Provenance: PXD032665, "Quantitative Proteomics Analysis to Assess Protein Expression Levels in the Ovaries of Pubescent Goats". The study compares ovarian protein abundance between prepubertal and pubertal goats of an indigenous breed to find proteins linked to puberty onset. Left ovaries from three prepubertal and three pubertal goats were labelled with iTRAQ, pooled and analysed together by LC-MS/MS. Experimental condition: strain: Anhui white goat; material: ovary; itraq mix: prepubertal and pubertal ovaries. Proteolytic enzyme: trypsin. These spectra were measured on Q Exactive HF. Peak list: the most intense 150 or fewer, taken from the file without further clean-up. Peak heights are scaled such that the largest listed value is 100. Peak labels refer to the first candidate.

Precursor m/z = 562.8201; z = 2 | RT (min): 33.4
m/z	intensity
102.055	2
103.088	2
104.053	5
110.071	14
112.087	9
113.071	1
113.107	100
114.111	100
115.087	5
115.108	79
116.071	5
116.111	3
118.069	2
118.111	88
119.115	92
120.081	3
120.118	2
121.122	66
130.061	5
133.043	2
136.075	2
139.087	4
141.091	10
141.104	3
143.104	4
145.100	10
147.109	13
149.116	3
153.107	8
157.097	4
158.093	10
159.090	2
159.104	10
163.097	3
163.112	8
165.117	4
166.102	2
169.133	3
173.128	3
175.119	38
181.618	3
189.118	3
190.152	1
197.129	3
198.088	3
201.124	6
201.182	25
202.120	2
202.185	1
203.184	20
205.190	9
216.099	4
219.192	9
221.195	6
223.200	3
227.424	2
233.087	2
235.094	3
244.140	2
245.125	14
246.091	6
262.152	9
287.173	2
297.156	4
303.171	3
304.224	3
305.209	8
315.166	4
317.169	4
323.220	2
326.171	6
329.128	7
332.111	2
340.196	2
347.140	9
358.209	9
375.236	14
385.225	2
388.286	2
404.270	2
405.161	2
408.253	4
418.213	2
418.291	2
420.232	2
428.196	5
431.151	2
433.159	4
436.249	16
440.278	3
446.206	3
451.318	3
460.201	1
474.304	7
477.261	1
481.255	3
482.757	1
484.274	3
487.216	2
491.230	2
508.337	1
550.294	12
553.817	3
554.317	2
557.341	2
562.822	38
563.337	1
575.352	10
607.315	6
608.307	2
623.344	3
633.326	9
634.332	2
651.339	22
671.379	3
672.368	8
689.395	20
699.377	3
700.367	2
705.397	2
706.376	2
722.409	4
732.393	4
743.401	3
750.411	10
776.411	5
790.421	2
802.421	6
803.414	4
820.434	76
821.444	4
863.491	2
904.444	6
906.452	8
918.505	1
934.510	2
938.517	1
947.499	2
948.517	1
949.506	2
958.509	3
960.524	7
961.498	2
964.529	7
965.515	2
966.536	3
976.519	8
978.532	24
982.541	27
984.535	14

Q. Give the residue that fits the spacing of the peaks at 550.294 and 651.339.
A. Here the gap is 101.045, a match for threonine (T) with its residue mass of 101.048.

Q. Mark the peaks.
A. immonium M (104.053), immonium R-NH3 (112.087), tag reporter (113.107), tag reporter (114.111), tag reporter (115.108), tag reporter (116.111), tag reporter (118.111), tag reporter (119.115), tag reporter (120.118), tag reporter (121.122), y1-NH3 (158.093), y1 (175.119), y2-H2O (244.140), y2-NH3 (245.125), y2 (262.152), NTV-H2O internal (297.156), NTV internal (315.166), y3-NH3 (358.209), y3 (375.236), a1 (408.253), b1 (436.249), y4 (474.304), b2 (550.294), precursor-H2O²⁺ (553.817), precursor-H2O²⁺ M+1 (554.317), y5-H2O (557.341), precursor²⁺ (562.822), y5 (575.352), a3 (623.344), b3-H2O (633.326), b3-H2O M+1 (634.332), b3 (651.339), y6-H2O (671.379), y6-NH3 (672.368), y6 (689.395), b4-H2O (732.393), b4 (750.411), b5 (863.491)

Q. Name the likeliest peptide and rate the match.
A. [iTRAQ8plex]-MNTVLSR (near certain)

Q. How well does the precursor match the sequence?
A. m/z calculated: 562.8236. Resulting error: -6.2 ppm.

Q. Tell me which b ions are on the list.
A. b1, b2, b3, b4 and b5.

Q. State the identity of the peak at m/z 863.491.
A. The peak at m/z 863.491 is assigned to b5, which represents the first 5 residues (MNTVL), charge 1+.